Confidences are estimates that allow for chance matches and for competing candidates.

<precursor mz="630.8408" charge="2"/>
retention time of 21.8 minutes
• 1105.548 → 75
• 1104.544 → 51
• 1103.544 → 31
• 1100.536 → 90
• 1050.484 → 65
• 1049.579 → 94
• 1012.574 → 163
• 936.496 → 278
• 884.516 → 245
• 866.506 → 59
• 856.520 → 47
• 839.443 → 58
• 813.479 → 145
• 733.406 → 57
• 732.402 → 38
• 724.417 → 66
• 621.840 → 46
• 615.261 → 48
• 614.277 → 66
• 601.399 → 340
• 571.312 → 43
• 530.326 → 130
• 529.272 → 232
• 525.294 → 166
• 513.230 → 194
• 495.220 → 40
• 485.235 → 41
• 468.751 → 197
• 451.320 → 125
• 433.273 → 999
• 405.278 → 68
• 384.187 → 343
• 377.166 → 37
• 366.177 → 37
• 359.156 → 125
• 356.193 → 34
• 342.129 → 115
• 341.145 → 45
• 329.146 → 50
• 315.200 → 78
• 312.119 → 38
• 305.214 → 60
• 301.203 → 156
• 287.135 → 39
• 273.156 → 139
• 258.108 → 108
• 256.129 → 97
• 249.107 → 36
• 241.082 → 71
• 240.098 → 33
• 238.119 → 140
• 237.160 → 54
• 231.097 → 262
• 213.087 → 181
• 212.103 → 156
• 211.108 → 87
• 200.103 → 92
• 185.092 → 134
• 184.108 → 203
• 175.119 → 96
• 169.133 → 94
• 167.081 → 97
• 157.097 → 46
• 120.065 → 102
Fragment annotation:
433.273 → b1
384.187 → PSAQ internal
601.399 → a3
231.097 → y2-H2O
884.516 → b6
513.230 → PSAQE internal
1012.574 → b7
813.479 → b5
238.119 → PSA-H2O internal
530.326 → b2
359.156 → y3-H2O
120.065 → y1
256.129 → PSA internal
405.278 → a1
614.277 → y6-H2O
305.214 → whole tag
866.506 → b6-H2O
329.146 → AQE internal
615.261 → y6-NH3
856.520 → a6
621.840 → prec-H2O++
287.135 → SAQ internal
377.166 → y3
249.107 → y2
Matches:
  [+304.2071]-QPVPSAQET (very high, 99%)
Modified residues: a TMTpro tag on the N-terminus | Mass error: -0.9 ppm | Bonds covered: 6 of 8 | Protein match: Palmitoyl thioesterase CPT1C (Cpt1c, Q8BGD5) | Measured neutral mass: 1259.667 Da | Peptide ends: one end was not made by the enzyme

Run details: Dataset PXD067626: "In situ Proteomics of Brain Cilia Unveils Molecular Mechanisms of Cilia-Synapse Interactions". The sample was taken from Mus musculus. Sample details: extract: streptavidin-enriched biotinylated proteins; fraction: fraction 1. The protease here was trypsin. Fragmentation used: HCD.